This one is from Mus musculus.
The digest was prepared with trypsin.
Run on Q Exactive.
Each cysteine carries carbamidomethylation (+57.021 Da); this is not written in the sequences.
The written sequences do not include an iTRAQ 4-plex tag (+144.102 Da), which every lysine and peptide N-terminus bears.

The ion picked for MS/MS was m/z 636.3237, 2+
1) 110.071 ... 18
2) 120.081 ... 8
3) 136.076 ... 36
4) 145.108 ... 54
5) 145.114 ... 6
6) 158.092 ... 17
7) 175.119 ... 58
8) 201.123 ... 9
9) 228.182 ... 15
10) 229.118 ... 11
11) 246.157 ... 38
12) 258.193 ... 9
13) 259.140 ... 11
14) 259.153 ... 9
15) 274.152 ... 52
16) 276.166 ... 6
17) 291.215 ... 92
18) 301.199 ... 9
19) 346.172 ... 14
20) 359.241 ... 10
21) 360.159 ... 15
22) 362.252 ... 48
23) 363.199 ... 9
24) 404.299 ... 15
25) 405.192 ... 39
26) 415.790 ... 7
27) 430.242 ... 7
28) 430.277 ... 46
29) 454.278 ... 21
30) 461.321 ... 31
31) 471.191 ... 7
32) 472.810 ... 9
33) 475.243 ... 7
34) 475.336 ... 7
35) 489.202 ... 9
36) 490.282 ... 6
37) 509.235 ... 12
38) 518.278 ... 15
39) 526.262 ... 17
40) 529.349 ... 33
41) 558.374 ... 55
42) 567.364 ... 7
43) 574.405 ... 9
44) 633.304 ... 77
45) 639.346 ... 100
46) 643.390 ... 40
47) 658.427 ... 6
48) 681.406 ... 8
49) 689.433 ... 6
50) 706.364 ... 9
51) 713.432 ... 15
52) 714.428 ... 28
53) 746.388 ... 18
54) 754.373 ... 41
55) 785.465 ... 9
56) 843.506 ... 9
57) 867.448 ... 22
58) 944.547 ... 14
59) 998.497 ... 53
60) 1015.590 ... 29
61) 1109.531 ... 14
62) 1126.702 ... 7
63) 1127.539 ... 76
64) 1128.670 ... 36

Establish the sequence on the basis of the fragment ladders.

Precursor (2+) at m/z 636.3237: neutral mass 1270.633 Da.

y series (read from the C-terminus; start 19.018, water plus a proton):
y1 175.119: +156.101 = R
y2 276.166: +101.047 = T
y3 363.199: +87.033 = S
y4 526.262: +163.063 = Y
y5 639.346: +113.084 = L/I
y6 754.373: +115.027 = D
y8 998.497: +244.124 = a gap consistent with F + P, or L/I + M
From the last y ion to the whole peptide (MH+): 273.14 = E with the terminal +144.10

b ions, from the N-terminus, starting at a proton (1.007):
b1 274.152: +273.145 = E with the terminal +144.10
b2 405.192: +131.040 = M
b3 518.278: +113.086 = L/I
b4 633.304: +115.026 = D
b5 746.388: +113.084 = L/I

Spectrum assigned to EMIDIYSTR (calc. 1270.635 Da). Note that the steps do not separate L from I.

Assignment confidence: very high
Marked peaks:
* 136.076 = Imm-Y
* 145.108 = whole tag
* 158.092 = y1-NH3+
* 175.119 = y1+
* 201.123 = int(ID-CO)
* 229.118 = int(ID)
* 246.157 = a1+
* 259.140 = y2-NH3+
* 274.152 = b1+
* 276.166 = y2+
* 346.172 = y3-NH3+
* 360.159 = int(MID)
* 363.199 = y3+
* 405.192 = b2+
* 490.282 = a3+
* 509.235 = y4-NH3+
* 518.278 = b3+
* 526.262 = y4+
* 633.304 = b4+
* 639.346 = y5+
* 746.388 = b5+
* 754.373 = y6+
* 998.497 = y8+